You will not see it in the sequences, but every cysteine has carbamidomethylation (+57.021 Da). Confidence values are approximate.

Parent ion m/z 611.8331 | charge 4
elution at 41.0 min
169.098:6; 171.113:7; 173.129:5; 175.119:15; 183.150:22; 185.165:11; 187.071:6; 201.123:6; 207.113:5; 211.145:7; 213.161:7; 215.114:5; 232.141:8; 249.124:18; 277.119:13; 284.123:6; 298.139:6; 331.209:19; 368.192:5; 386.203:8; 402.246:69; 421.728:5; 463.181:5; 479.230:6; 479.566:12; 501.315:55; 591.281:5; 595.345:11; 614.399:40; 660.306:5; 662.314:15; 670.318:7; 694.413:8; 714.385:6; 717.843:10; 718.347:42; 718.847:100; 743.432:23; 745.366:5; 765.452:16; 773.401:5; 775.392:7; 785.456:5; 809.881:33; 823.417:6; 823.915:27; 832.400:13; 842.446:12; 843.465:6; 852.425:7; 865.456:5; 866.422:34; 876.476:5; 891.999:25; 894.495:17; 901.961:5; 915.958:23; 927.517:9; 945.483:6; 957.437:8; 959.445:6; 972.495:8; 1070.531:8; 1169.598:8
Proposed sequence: FEGEKAPAEPQRYDLVLVAVGR - very high
Mods: none; Precursor error: +7.1 ppm; Share of listed intensity explained: 53%; Neutral mass: 2443.303 Da; Residues the ladder does not order: F1-E2, G3-E4, A8-E9, P10-D14
Assignments:
mz,ion
175.119,y1
232.141,y2
331.209,y3
402.246,y4
501.315,y5
614.399,y6
743.432,y13++
843.465,y15++
891.999,y16++
927.517,y17++
277.119,b2
463.181,b4
591.281,b5
662.314,b6
959.445,b9
809.881,b14++
866.422,b15++
915.958,b16++
972.495,b17++
215.114,y2-NH3
249.124,a2
169.098,internal AP
171.113,internal VA
185.165,internal LV-CO
187.071,internal EG
213.161,internal LV
298.139,internal PAE
386.203,internal GEKA

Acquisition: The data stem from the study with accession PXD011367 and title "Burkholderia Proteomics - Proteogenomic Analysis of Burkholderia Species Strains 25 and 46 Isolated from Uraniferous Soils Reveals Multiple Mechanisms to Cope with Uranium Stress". Sample origin: Burkholderia sp. H5.7(2011). Sample conditions: strain: SRS-46; genome: SAMN08567954; material: cells; treatment: untreated (no uranium); dose: 0 µM uranium; time: 1 day; medium: 4 M medium with 0.04% yeast extract. The proteins had been digested by trypsin. Acquired on Q Exactive.